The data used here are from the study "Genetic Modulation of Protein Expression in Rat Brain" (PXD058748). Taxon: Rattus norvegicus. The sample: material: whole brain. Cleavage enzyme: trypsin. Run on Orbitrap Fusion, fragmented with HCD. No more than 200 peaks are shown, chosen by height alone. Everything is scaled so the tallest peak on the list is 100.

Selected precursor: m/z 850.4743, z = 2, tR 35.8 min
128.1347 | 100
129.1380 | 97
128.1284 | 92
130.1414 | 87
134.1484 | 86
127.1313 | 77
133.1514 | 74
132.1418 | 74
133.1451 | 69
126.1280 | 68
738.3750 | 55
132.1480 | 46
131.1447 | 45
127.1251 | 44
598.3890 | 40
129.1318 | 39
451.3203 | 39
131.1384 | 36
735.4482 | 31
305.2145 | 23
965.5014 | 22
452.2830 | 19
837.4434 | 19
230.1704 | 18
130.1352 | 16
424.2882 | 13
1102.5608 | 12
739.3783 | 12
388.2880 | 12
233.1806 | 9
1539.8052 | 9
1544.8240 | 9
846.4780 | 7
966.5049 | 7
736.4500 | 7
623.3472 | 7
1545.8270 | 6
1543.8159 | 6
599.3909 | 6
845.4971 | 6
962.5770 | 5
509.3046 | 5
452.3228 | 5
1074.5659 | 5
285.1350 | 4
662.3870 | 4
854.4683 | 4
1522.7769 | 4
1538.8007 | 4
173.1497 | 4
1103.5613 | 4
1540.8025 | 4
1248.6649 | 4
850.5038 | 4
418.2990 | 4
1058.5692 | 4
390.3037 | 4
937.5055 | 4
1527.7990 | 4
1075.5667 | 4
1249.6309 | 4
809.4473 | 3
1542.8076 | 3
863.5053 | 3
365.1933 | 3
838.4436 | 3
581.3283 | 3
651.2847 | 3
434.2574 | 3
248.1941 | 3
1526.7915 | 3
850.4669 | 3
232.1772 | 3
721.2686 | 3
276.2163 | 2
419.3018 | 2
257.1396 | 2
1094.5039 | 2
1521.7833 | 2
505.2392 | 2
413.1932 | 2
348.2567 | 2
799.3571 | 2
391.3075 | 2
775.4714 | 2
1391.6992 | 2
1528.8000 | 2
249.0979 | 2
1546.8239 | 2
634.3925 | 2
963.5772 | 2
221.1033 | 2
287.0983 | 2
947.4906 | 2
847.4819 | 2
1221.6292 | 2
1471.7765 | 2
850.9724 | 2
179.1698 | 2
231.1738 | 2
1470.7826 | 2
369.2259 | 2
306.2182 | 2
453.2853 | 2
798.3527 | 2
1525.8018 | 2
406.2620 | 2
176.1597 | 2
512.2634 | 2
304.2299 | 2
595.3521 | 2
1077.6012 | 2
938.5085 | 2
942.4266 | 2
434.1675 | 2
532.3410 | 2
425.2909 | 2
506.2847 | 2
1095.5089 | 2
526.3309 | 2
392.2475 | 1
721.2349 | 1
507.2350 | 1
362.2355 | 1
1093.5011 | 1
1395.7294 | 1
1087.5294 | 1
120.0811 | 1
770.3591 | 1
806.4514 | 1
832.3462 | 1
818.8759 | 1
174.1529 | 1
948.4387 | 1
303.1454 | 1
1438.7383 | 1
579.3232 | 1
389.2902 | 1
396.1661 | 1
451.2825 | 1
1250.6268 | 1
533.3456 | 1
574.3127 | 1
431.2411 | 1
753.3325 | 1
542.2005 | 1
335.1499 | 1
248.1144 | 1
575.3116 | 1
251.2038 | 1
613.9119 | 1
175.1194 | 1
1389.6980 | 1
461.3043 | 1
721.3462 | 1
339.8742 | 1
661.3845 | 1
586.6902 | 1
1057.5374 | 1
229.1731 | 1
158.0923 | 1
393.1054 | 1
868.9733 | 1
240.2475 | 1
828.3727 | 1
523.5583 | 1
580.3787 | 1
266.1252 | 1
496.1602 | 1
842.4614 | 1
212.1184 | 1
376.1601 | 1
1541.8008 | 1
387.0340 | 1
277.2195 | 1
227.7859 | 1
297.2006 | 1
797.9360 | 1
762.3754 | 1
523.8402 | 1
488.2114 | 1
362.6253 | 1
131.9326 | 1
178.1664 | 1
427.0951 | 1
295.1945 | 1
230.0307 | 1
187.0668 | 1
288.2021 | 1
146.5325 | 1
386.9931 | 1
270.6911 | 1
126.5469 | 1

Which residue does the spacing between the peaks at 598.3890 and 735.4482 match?
Subtraction gives 137.0592, which matches the residue mass of histidine (H) (137.0589).

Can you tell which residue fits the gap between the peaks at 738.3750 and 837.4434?
gap=99.0684; residue=valine (V); residue mass=99.0684

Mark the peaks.
451.3203 (y1 +K[+304.2071]); 598.3890 (y2 +F); 735.4482 (y3 +H); 863.5053 (y4 +Q); 962.5770 (y5 +V); 1077.6012 (y6 +D); 1248.6649 (y8 +GN); 452.2830 (b1 +[+304.2071]-F); 509.3046 (b2 +G); 623.3472 (b3 +N); 738.3750 (b4 +D); 837.4434 (b5 +V); 965.5014 (b6 +Q); 1102.5608 (b7 +H); 1249.6309 (b8 +F); 580.3787 (y2-H2O); 845.4971 (y4-H2O); 846.4780 (y4-NH3); 721.3462 (b4-NH3); 947.4906 (b6-H2O); 424.2882 (a1); 595.3521 (a3); 809.4473 (a5); 937.5055 (a6); 1074.5659 (a7); 1221.6292 (a8); 257.1396 (int(HF-CO)); 266.1252 (int(QH)); 285.1350 (int(HF)); 287.0983 (int(GND)); 365.1933 (int(VQH)); 413.1932 (int(QHF)); 512.2634 (int(VQHF)); 120.0811 (immonium F); 305.2145 (cleaved tag); 126.1280 (reporter ion); 127.1251 (reporter ion); 127.1313 (reporter ion); 128.1284 (reporter ion); 128.1347 (reporter ion); 129.1318 (reporter ion); 129.1380 (reporter ion); 130.1352 (reporter ion); 130.1414 (reporter ion); 131.1384 (reporter ion); 131.1447 (reporter ion); 132.1418 (reporter ion); 132.1480 (reporter ion); 133.1451 (reporter ion); 133.1514 (reporter ion); 134.1484 (reporter ion); 306.2182 (cleaved tag 13C); 425.2909 (a1 13C); 452.3228 (y1 13C); 453.2853 (b1 13C); 599.3909 (y2 13C); 736.4500 (y3 13C); 739.3783 (b4 13C); 838.4436 (b5 13C); 847.4819 (y4-NH3 13C); 938.5085 (a6 13C); 963.5772 (y5 13C); 966.5049 (b6 13C); 1075.5667 (a7 13C); 1103.5613 (b7 13C); 1250.6268 (b8 13C)

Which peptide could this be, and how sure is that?
[+304.2071]-FGNDVQHFK[+304.2071] (99%)